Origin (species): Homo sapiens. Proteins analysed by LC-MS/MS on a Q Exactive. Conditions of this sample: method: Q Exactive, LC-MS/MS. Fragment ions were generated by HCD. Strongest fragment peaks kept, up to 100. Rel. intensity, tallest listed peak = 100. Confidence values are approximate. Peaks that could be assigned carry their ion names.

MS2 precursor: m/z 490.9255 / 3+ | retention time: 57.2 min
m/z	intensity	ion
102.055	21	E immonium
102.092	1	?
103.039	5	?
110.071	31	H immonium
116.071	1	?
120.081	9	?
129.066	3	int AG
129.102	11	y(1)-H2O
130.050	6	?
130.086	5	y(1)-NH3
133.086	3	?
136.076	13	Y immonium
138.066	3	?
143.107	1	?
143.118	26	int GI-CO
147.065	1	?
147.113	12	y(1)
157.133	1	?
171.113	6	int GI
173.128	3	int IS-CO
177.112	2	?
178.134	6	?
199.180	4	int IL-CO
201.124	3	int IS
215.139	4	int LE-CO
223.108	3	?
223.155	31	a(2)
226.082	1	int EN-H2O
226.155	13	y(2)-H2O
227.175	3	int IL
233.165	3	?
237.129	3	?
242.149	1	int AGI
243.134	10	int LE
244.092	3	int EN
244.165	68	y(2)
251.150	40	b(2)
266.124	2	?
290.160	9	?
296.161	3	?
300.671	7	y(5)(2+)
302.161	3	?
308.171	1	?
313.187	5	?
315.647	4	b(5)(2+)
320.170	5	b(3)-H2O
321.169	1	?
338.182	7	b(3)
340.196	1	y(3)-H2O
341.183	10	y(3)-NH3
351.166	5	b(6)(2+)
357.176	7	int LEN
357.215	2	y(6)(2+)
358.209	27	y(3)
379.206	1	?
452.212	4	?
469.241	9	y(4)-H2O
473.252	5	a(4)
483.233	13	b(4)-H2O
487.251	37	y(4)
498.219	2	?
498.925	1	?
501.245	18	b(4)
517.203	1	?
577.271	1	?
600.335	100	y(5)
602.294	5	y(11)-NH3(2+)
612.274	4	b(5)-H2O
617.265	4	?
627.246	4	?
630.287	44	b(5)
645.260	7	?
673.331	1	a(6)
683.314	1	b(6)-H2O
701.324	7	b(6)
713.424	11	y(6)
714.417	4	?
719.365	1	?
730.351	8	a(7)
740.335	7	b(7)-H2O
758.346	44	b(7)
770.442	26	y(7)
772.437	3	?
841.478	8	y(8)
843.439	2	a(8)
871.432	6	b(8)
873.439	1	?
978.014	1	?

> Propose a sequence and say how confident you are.
HISYEAGILENPK (prob. 99%)